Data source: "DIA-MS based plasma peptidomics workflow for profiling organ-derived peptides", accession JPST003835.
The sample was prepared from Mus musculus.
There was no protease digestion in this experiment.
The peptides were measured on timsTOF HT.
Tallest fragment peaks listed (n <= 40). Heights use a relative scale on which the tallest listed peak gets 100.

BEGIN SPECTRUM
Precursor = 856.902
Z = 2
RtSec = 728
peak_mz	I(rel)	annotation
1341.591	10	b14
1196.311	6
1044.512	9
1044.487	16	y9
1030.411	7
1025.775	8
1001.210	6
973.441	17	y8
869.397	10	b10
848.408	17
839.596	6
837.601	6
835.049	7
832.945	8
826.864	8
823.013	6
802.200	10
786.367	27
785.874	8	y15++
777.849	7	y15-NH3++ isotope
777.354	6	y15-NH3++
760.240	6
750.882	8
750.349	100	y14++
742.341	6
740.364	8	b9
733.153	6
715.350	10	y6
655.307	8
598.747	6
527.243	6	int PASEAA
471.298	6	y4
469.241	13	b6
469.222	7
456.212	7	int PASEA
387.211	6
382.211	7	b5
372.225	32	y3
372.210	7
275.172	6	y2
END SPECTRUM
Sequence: AAAPASEAAEEEDVPKQ
How sure: secure
Modifications: none; Intensity explained: 59%; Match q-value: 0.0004; Source protein: Large ribosomal subunit protein bL12m (Mrpl12, Q9DB15); Location: 111-127; Neutral mass: 1711.789 Da; Stretches of unproven order: P4-A5, E7-A8, E12-D13, K16-Q17